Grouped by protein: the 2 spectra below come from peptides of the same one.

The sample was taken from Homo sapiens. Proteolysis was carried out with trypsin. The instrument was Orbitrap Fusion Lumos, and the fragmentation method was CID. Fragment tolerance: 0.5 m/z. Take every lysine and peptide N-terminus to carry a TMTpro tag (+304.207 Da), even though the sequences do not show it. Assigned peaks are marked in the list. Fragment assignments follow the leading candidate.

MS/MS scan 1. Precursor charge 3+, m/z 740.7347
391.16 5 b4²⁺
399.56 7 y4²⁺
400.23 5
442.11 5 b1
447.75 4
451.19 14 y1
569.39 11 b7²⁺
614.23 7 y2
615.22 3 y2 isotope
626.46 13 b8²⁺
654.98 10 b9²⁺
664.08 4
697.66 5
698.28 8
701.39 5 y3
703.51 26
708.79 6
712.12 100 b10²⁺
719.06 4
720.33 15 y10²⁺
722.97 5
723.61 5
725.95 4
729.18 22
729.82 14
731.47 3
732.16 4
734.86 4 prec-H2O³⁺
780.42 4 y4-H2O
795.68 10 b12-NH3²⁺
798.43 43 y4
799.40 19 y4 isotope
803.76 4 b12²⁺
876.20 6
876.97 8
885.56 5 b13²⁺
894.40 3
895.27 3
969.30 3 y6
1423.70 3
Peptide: HPEIINENGNPSYK (confidence 99%)

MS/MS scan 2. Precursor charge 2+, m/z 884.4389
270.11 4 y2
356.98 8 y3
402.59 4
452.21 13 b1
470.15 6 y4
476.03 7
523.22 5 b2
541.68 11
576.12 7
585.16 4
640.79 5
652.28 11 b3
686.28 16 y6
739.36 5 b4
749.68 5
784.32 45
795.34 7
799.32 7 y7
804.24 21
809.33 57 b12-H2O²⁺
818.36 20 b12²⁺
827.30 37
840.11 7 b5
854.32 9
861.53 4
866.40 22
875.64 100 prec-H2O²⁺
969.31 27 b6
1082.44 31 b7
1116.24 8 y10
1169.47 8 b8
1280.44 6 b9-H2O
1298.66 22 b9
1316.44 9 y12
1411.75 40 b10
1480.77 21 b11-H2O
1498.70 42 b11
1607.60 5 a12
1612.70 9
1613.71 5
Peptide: FAESTEISELSHN (confidence 99%)

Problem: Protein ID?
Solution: Thioredoxin domain-containing protein 12 (TXNDC12, O95881).

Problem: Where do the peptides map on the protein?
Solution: FAESTEISELSHN (76-88), HPEIINENGNPSYK (125-138).

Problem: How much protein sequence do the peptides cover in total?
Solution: 16% of the sequence (27 out of 172 residues).